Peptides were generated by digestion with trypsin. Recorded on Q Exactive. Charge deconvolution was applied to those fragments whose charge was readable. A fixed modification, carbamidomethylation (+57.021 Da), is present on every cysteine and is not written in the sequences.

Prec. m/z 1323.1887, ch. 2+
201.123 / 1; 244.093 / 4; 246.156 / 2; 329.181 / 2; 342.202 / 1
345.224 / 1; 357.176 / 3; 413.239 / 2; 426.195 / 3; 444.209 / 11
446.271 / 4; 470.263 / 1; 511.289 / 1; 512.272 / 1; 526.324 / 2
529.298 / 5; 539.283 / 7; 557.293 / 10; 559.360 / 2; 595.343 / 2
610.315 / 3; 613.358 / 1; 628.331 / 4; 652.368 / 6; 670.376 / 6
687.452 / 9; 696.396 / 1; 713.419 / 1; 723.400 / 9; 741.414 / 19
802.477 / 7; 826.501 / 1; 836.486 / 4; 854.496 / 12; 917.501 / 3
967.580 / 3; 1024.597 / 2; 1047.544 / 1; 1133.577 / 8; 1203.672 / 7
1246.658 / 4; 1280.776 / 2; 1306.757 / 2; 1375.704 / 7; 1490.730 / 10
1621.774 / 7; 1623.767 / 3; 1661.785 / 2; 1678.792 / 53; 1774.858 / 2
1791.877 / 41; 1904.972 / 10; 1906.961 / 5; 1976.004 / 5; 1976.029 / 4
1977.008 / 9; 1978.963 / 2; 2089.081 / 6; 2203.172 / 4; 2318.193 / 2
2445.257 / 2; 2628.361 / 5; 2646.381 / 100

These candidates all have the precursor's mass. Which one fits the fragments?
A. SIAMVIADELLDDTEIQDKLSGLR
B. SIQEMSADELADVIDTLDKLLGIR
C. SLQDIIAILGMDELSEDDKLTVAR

Candidate C, SLQDIIAILGMDELSEDDKLTVAR. Looking at matched b and y ions, we get 3 for A, 4 for B and 27 for C.

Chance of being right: 99%
Labelled peaks:
  201.123 b2
  244.093 int QD
  246.156 y2
  329.181 b3
  342.202 int DII
  345.224 y3
  357.176 int LQD
  413.239 int DIIA
  426.195 b4-H2O
  444.209 b4
  446.271 y4
  470.263 int LQDI
  529.298 a5
  539.283 b5-H2O
  557.293 b5
  559.360 y5
  652.368 b6-H2O
  670.376 b6
  687.452 y6
  713.419 a7
  723.400 b7-H2O
  741.414 b7
  802.477 y7
  826.501 a8
  836.486 b8-H2O
  854.496 b8
  917.501 y8
  967.580 b9
  1024.597 b10
  1133.577 y10
  1246.658 y11
  1375.704 y12
  1490.730 y13
  1621.774 y14
  1678.792 y15
  1774.858 y16-NH3
  1791.877 y16
  1904.972 y17
  1976.004 y18
  1977.008 y18 iso1
  2089.081 y19
  2445.257 y22